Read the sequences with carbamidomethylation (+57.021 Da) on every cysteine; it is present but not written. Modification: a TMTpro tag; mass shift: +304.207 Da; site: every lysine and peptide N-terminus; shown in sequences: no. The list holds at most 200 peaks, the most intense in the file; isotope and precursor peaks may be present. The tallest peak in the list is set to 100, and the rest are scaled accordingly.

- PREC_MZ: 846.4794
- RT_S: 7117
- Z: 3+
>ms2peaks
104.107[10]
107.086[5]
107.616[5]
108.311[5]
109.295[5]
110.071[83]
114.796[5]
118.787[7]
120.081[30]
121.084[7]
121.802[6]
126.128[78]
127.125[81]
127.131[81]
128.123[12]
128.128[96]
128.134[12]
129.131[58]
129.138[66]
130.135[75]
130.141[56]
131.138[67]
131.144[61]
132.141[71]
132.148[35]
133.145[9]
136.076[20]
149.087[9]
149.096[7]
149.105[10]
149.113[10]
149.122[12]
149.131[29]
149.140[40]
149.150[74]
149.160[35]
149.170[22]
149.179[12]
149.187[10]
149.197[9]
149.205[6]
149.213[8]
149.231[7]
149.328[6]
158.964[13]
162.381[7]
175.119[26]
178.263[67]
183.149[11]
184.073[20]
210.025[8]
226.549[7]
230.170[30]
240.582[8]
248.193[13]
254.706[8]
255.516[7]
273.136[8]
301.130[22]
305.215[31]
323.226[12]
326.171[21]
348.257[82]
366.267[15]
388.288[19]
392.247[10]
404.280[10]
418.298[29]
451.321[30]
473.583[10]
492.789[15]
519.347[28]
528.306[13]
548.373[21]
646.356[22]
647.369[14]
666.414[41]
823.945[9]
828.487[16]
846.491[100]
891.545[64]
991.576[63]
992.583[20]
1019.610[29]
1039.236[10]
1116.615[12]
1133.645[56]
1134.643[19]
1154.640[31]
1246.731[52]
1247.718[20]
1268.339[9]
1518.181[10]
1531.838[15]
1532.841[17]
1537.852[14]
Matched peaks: 110.071 imm H; 120.081 imm F; 121.084 imm F M+1; 126.128 reporter; 127.125 reporter; 127.131 reporter; 128.123 reporter; 128.128 reporter; 128.134 reporter; 129.131 reporter; 129.138 reporter; 130.135 reporter; 130.141 reporter; 131.138 reporter; 131.144 reporter; 132.141 reporter; 132.148 reporter; 133.145 reporter; 136.076 imm Y; 175.119 y1; 305.215 tag ion; 326.171 internal PLD; 418.298 b1; 519.347 b2; 646.356 b8(2+); 666.414 b3; 823.945 b11(2+); 891.545 y7; 991.576 b6; 992.583 b6 M+1; 1019.610 y8; 1116.615 y9-17; 1133.645 y9; 1134.643 y9 M+1; 1154.640 b7; 1246.731 y10
Rank 1: LTFPLDYHLNQPFLFVLR
Confidence: more likely than not, 70%
Other possibilities: LTFPLDYHLNQPFIFVLR (less likely, 25%)

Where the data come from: The sample derives from Mus musculus. Sample conditions: material: heart. Digestion enzyme: trypsin. MS instrument: Orbitrap Fusion Lumos | fragmentation: HCD.